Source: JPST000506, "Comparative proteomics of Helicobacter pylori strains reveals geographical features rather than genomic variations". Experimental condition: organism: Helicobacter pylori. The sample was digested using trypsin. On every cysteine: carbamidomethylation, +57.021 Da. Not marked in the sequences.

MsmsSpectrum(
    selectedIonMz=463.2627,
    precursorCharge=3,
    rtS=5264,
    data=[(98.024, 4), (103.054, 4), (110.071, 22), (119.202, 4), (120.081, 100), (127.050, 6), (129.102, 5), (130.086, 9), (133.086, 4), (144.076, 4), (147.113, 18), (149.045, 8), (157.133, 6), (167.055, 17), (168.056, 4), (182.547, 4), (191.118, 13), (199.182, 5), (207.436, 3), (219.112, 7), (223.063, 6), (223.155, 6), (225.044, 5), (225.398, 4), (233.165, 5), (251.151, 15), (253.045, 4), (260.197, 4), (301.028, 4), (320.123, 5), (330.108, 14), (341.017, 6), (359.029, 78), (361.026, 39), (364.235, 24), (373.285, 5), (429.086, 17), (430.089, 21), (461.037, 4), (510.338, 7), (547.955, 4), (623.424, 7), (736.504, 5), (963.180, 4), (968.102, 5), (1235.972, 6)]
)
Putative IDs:
1) NGDFAFLLHIIK [0.99]
PTMs: none
Formula: C67H102N16O16
Calculated mass: 1386.7660 Da
Precursor mass error: +0.2 ppm
Backbone bonds with an ion: 6 of 11
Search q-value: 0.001
Measured neutral mass: 1386.766 Da
Residues whose order the peaks leave open: N1-F6
Peaks accounted for: 110.071 imm H, 120.081 imm F, 129.102 y_1-H2O, 130.086 y_1-NH3, 144.076 a_2, 147.113 y_1, 260.197 y_2, 320.123 int. GDF, 364.235 int. LLH, 373.285 y_3, 510.338 y_4, 623.424 y_5, 736.504 y_6